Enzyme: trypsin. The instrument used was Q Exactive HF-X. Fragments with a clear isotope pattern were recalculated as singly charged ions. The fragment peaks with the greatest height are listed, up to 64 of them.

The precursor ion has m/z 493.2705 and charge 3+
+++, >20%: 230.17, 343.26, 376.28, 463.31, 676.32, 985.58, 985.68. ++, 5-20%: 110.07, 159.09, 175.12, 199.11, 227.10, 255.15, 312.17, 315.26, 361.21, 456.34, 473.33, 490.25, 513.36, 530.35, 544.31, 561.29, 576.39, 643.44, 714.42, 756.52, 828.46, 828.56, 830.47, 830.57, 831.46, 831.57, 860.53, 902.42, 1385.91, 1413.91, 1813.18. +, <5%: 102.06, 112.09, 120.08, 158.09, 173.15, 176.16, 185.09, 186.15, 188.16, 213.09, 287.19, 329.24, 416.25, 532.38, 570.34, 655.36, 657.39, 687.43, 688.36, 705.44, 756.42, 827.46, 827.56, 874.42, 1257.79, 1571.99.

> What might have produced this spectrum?
[+229.1629]-MEADPELSK[+229.1629]
Probability: 0.99

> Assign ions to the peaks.
102.06: imm. E
230.17: tag ion
361.21: b1
376.28: y1
463.31: y2
490.25: b2
561.29: b3
576.39: y3
676.32: b4
687.43: y4-H2O
705.44: y4
874.42: a6
902.42: b6